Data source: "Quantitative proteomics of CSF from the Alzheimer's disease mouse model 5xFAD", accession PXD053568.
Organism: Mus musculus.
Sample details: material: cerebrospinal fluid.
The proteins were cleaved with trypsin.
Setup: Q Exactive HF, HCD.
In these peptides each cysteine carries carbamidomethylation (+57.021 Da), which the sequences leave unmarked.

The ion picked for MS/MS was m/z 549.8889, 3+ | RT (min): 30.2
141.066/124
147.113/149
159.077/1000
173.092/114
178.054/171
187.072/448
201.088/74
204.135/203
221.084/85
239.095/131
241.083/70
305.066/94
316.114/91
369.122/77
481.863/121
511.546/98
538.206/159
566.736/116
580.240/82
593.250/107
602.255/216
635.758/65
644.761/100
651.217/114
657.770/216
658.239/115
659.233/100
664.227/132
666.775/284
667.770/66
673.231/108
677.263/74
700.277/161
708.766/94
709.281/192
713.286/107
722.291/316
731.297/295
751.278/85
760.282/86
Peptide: DAEEAATGECTATVGK, carrying a calcium ion in place of two protons (+37.947 Da) at an undetermined site
Certainty: tentative
Interpreted peaks:
| m/z | ion |
|---|---|
| 147.11 | y1 |
| 159.08 | a2 |
| 173.09 | internal-AT |
| 187.07 | b2 |
| 201.09 | internal-AE |
| 204.14 | y2 |
| 316.11 | b3 |
| 511.55 | y15^3 |
| 566.74 | y11^2 |
| 593.25 | y12-H2O^2 |
| 602.26 | y12^2 |
| 657.77 | y13-H2O^2 |
| 666.78 | y13^2 |
| 722.29 | y14-H2O^2 |
| 731.30 | y14^2 |